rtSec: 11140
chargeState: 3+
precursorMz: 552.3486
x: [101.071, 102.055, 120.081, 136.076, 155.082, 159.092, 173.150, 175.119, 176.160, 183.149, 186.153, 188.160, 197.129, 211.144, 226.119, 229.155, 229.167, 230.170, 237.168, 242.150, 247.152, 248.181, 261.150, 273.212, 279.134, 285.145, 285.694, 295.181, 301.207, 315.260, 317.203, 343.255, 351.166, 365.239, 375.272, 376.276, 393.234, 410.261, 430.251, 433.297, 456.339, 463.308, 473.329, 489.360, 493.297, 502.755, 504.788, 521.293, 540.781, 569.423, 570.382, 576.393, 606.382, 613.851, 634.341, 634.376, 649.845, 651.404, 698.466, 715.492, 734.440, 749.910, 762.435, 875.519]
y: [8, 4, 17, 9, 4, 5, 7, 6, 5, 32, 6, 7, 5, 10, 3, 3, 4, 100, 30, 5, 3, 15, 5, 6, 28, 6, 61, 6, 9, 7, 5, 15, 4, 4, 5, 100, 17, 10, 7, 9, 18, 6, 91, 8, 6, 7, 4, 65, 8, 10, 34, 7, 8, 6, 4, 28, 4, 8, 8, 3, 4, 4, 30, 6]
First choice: [+229.1629]-YQIQIPLPPK[+229.1629]
Reliability: 0.99
PTMs: a TMT 6/10/11-plex tag on the N-terminus and a TMT 6/10/11-plex tag on K10 | Chemical formula: C74[13C]8H133N15[15N]2O18 | Monoisotopic mass: 1654.0224 Da | Precursor error: +1.0 ppm | Share of listed intensity explained: 67% | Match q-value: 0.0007 | Protein's organism: Emiliania huxleyi | Precursor neutral mass: 1654.024 Da | Residues whose order the peaks leave open: P6-L7
Identified fragments:
mz,ion
376.276,y1
230.170,whole tag
473.329,y2
521.293,b2
285.694,y3 2+
570.382,y3
183.149,internal IP-CO
762.435,b4
237.168,y2 2+
634.376,b3
393.234,b1
211.144,internal IP
136.076,immonium Y
101.071,immonium Q
606.382,a3
493.297,a2
875.519,b5
242.150,internal QI
365.239,a1
734.440,a4

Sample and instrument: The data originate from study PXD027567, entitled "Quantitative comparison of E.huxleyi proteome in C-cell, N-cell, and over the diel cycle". Sample species: Emiliania huxleyi. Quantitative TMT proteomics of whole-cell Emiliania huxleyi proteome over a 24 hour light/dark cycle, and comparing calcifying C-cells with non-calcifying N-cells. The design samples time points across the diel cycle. Digestion: trypsin. Spectra were recorded on Q Exactive HF using HCD fragmentation.